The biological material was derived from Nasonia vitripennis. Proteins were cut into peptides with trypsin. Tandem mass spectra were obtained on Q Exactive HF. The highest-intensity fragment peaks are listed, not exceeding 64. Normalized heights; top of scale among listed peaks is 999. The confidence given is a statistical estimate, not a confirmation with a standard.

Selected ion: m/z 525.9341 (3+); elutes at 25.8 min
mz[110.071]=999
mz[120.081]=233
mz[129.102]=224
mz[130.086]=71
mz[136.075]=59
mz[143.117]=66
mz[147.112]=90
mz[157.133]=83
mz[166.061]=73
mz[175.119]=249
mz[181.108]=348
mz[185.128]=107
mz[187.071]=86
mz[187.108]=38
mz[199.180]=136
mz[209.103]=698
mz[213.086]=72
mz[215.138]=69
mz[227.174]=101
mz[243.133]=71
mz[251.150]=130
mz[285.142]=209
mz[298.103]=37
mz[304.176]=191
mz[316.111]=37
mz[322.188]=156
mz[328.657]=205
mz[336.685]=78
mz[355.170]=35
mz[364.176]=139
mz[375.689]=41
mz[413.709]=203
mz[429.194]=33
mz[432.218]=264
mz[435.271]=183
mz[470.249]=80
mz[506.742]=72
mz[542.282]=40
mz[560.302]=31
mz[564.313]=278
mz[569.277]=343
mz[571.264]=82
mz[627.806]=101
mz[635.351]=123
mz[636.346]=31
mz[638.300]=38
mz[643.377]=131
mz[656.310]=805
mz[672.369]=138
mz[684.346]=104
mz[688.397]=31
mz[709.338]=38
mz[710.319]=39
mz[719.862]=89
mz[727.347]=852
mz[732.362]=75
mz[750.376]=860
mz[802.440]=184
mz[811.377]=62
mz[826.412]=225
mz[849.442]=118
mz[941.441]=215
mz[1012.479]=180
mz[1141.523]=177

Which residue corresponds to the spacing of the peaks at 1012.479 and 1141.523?
The residue mass of glutamate (E) is 129.043, which matches the gap of 129.044.

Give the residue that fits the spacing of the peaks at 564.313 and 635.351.
With a residue mass of 71.037, alanine (A) matches the gap of 71.038.

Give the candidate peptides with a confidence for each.
HALLEADVASHQER
How sure: almost certain, 99%

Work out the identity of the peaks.
175.12 y1, 432.22 y3, 569.28 y4, 285.14 y4²⁺, 656.31 y5, 328.66 y5²⁺, 727.35 y6, 364.18 y6²⁺, 826.41 y7, 413.71 y7²⁺, 941.44 y8, 1012.48 y9, 506.74 y9²⁺, 1141.52 y10, 571.26 y10²⁺, 627.81 y11²⁺, 684.35 y12²⁺, 719.86 y13²⁺, 209.10 b2, 322.19 b3, 435.27 b4, 564.31 b5, 635.35 b6, 750.38 b7, 375.69 b7²⁺, 849.44 b8, 638.30 y5-H2O, 709.34 y6-H2O, 710.32 y6-NH3, 355.17 y6-H2O²⁺, 304.18 b3-H2O, 732.36 b7-H2O, 181.11 a2, 157.13 int(AL-CO), 185.13 int(AL), 187.07 int(AD), 199.18 int(LL-CO), 215.14 int(LE-CO), 227.17 int(LL), 243.13 int(LE), 298.10 int(EAD-H2O), 316.11 int(EAD), 429.19 int(LEAD), 110.07 Imm-H

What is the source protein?
Spectrin alpha chain (A0A7M7IPM5), residues 725 to 738; the same sequence is also encoded elsewhere (other genes: 1).

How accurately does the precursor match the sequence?
Theoretical m/z = 525.9340, thus error = +0.2 ppm.

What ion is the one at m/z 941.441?
Peak at m/z 941.441, assigned y8: the last 8 residues (DVASHQER), charge 1+.

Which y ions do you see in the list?
y1, y3, y4, y5, y6, y7, y8, y9, y10, y11, y12 and y13.